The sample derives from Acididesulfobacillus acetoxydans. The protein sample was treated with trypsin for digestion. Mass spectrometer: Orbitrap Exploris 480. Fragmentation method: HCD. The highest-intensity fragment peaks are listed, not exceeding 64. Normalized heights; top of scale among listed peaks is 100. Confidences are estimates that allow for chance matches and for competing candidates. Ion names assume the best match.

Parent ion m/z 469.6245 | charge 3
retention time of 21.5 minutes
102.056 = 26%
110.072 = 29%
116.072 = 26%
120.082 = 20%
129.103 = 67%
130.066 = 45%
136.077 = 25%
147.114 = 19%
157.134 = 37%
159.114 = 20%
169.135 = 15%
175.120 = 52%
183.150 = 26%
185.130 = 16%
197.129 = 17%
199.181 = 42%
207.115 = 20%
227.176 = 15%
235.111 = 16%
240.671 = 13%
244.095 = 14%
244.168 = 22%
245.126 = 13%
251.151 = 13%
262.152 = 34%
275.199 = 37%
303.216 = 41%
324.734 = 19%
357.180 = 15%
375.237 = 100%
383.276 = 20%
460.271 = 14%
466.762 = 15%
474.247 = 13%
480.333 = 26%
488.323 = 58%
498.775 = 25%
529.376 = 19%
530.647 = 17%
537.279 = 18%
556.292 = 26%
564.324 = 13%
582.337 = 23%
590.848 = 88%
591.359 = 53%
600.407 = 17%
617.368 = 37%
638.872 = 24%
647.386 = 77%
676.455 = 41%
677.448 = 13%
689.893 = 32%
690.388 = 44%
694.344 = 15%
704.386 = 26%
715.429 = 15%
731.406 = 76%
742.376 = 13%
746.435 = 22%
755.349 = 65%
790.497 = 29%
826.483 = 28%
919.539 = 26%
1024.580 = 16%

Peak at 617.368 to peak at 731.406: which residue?
Difference 114.038, in line with asparagine (N) (residue mass 114.043).

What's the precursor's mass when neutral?
It is 1405.852 Da, since (m/z − 1.00728) × 3 gives that value.

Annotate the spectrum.
immonium E = 102.056, internal-PV-28 = 169.135, y1 = 175.120, internal-PV = 197.129, a2 = 199.181, b2 = 227.176, b4^2 = 240.671, internal-NE = 244.095, y2-17 = 245.126, y2 = 262.152, internal-NEI = 357.180, y3 = 375.237, b3 = 383.276, b8^2 = 460.271, b4 = 480.333, y4 = 488.323, y10-17^2 = 582.337, y10^2 = 590.848, y5 = 617.368, y11-17^2 = 638.872, y11^2 = 647.386, b6 = 676.455, y6 = 731.406, b7 = 790.497, b8 = 919.539, y9 = 1024.580

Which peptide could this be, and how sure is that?
IIRPPVNEIISR, probability 99%

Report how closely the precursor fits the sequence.
m/z (calc) = 469.6208; error = +7.9 ppm.

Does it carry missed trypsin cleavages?
Missed sites: 0.

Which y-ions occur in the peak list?
y1, y2, y3, y4, y5, y6, y9, y10 and y11.